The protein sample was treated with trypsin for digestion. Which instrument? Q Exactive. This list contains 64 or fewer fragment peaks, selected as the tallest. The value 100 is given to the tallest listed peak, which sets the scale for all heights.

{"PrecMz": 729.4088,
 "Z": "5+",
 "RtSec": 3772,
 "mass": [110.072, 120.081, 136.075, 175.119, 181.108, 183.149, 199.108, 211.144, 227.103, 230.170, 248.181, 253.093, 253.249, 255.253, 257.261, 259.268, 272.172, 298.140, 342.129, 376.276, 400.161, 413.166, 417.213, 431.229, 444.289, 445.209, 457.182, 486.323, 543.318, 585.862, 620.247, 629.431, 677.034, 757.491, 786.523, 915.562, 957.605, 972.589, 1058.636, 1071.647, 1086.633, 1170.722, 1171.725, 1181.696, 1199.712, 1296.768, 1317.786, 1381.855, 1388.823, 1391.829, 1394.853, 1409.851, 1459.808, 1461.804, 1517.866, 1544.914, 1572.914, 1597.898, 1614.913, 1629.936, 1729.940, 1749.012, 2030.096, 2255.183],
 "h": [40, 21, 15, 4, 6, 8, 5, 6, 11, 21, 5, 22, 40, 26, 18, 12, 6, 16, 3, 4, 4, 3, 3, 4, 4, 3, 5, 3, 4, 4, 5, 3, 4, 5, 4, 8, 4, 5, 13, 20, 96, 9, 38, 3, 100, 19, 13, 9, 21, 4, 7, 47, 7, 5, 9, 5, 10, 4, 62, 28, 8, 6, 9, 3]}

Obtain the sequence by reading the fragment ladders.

Taking the precursor at m/z 729.4088 with its charge of 5+, we get a neutral mass of 3642.008 Da.

y series, read from the C-terminus, starting from water plus a proton (19.018):
y1 175.119: +156.101 = R
y2 272.172: +97.053 = P
y3 629.431: +357.259 = K(+229.16)
y4 757.491: +128.060 = Q
y6 957.605: +200.114 = possibly L/I + S, or T + V (order not shown)
y7 1071.647: +114.042 = N
y8 1170.722: +99.075 = V
y9 1317.786: +147.064 = F
y10 1388.823: +71.037 = A
y11 1517.866: +129.043 = E
y12 1614.913: +97.047 = P
y13 1729.940: +115.027 = D
Final y -> MH+: 1913.07 = an unassigned stretch

Beginning at a proton (1.007), read the b ions from the N-terminus:
b? 786.523: +785.516 = an unassigned stretch
b? 915.562: +129.039 = E
b? 972.589: +57.027 = G
b? 1086.633: +114.044 = N
b? 1199.712: +113.079 = L/I
b? 1296.768: +97.056 = P
b? 1409.851: +113.083 = L/I
b? 1572.914: +163.063 = Y
b? 1629.936: +57.022 = G
b? 2255.183: +625.247 = an unassigned stretch

b 1629.936 plus y 1729.940 differs from the neutral mass plus two protons by 284.15 = possibly F + H, or Q + R (order not shown)

What the steps support is [gap 785.516]EGNLPLYG[gap 284.15]DPEAFVN[gap 200.114]QK[+229.1629]PR; they leave the rest open. Any L could be I.

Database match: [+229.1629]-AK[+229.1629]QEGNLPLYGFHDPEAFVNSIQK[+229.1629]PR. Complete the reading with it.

Gap 785.516 -> [+229.1629]-AK[+229.1629]Q (785.517)
Gap 284.15 -> FH (284.127)
Gap 200.114 -> SI (200.116)
Total: 3641.993 Da calculated, 3642.008 Da from the precursor.

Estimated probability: 99%
Assigned peaks: [(175.119, "y1 +R"), (272.172, "y2 +P"), (629.431, "y3 +K[+229.1629]"), (757.491, "y4 +Q"), (957.605, "y6 +SI"), (1071.647, "y7 +N"), (1170.722, "y8 +V"), (585.862, "y8²⁺"), (1317.786, "y9 +F"), (1388.823, "y10 +A"), (1517.866, "y11 +E"), (1614.913, "y12 +P"), (1729.940, "y13 +D"), (786.523, "b3 +[+229.1629]-AK[+229.1629]Q"), (915.562, "b4 +E"), (972.589, "b5 +G"), (1086.633, "b6 +N"), (1199.712, "b7 +L"), (1296.768, "b8 +P"), (1409.851, "b9 +L"), (1572.914, "b10 +Y"), (1629.936, "b11 +G"), (677.034, "b14³⁺ +FHD"), (2255.183, "b16 +PE"), (1597.898, "y12-NH3"), (1181.696, "b7-H2O"), (1391.829, "b9-H2O"), (1058.636, "a6"), (1171.725, "a7"), (1381.855, "a9"), (1544.914, "a10"), (183.149, "int. LP-CO"), (199.108, "int. PE-CO"), (211.144, "int. LP"), (227.103, "int. PE"), (253.093, "int. HD"), (298.140, "int. PEA"), (342.129, "int. DPE"), (400.161, "int. FHD"), (413.166, "int. DPEA"), (431.229, "int. PLYG"), (445.209, "int. PEAF"), (457.182, "int. GFHD"), (486.323, "int. K[+229.1629]Q"), (110.072, "immonium H"), (120.081, "immonium F"), (136.075, "immonium Y"), (230.170, "cleaved tag")]